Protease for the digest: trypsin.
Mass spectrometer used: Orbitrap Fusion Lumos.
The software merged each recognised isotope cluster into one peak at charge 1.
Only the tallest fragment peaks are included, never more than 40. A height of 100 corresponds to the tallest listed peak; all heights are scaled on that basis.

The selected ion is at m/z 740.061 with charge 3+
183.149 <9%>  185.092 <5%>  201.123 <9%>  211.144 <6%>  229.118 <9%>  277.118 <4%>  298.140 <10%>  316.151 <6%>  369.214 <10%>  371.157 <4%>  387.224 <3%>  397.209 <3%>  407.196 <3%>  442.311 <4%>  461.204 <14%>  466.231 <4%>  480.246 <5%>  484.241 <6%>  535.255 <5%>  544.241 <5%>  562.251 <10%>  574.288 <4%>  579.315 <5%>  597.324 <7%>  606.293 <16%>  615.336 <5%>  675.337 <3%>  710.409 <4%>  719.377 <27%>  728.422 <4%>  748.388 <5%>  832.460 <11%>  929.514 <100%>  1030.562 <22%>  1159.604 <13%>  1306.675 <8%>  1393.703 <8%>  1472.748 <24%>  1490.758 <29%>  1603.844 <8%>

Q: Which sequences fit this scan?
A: LDSVSILPSFETPILAQMEK
Confidence: 0.99

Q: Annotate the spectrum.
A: y3 at 407.196, y4 at 535.255, y5 at 606.293, y6 at 719.377, y7 at 832.460, y8 at 929.514, y9 at 1030.562, y10 at 1159.604, y11 at 1306.675, y12 at 1393.703, y13 at 1490.758, y14 at 1603.844, b2 at 229.118, b3 at 316.151, b6 at 615.336, b7 at 728.422, y13-H2O at 1472.748, b3-H2O at 298.140, b4-H2O at 397.209, b5-H2O at 484.241, b6-H2O at 597.324, b7-H2O at 710.409, a2 at 201.123, int. LP-CO at 183.149, int. PS at 185.092, int. LP at 211.144, int. FE at 277.118, int. SVSI at 387.224, int. PSFE at 461.204, int. PSFET at 562.251

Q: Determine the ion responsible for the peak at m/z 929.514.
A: The identity of the m/z 929.514 peak is y8: the last 8 residues (PILAQMEK), charge 1+.